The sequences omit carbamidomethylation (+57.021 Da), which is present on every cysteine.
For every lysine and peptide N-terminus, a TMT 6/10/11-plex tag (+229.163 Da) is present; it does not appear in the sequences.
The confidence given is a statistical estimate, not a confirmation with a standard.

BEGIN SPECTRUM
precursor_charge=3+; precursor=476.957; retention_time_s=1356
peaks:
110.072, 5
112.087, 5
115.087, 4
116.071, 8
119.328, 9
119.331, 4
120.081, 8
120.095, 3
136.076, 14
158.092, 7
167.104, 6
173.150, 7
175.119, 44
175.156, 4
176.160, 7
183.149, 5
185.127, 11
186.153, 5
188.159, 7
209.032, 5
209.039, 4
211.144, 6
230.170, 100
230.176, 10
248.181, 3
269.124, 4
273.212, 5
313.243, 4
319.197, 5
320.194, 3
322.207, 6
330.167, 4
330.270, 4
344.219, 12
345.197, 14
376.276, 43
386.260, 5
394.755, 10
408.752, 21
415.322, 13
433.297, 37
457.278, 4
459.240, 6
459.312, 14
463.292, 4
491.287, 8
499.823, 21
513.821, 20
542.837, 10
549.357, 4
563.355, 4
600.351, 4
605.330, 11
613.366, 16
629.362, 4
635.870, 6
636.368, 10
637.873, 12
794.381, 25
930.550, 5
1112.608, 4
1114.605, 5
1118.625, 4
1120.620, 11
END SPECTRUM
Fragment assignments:
112.087 imm R-NH3
158.092 y1-NH3
175.119 y1
230.170 tag ion
345.197 b1
408.752 b3 2+
457.278 b4 2+
459.240 b2
513.821 b5 2+
542.837 y7 2+
563.355 b6 2+
613.366 y5
Leading candidate: DNKPLVER (0.99)
Modifications: only the fixed ones
Calculated monoisotopic mass: 1427.8502 Da
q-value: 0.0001
Protein: Signal recognition particle subunit SRP68 (SRP68, Q9UHB9)
Measured neutral mass: 1427.849 Da
Order not fixed by the main ion series: none

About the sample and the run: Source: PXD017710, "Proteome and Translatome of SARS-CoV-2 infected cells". The biological source of the sample is Homo sapiens. Protein digestion was performed with trypsin. MS instrument: Q Exactive HF | fragmentation: HCD.